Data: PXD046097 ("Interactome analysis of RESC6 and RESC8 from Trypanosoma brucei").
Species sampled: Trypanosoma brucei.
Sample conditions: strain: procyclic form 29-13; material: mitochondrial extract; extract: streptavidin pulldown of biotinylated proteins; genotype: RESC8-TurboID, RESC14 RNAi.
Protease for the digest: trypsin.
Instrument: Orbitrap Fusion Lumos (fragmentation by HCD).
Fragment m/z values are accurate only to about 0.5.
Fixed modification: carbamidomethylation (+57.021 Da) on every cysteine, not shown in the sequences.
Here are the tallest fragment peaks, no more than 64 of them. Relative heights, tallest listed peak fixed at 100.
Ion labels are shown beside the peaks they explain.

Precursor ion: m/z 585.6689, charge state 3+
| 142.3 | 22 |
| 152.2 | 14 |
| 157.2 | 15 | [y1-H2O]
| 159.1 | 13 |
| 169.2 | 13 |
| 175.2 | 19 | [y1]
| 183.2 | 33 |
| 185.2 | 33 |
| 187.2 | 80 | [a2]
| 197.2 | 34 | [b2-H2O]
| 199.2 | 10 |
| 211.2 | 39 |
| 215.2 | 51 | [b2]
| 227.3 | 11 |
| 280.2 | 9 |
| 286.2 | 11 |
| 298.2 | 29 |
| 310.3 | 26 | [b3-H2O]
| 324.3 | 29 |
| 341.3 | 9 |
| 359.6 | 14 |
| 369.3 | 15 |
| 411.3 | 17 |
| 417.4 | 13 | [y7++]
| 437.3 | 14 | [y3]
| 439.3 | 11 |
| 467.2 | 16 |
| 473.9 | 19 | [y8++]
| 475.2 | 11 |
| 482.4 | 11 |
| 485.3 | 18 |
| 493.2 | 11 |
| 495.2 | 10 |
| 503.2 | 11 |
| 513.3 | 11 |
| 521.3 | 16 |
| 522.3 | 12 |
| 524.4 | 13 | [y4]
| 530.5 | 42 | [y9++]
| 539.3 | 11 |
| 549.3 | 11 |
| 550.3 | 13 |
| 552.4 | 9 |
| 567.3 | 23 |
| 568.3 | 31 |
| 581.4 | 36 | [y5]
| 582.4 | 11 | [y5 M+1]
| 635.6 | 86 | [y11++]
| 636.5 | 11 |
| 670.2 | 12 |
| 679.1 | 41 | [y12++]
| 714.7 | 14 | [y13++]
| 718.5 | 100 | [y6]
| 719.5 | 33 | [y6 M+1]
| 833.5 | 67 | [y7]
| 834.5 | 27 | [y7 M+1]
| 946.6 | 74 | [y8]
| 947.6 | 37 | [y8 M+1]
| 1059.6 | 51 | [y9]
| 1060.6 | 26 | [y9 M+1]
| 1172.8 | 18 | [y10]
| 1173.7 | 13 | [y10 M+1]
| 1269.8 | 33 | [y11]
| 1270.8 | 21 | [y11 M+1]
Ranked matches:
1. LTLASPLLLDHGSVYR [99%]
Theoretical neutral mass: 1753.9727 Da; Precursor mass error: +6.9 ppm; Taxon: Trypanosoma brucei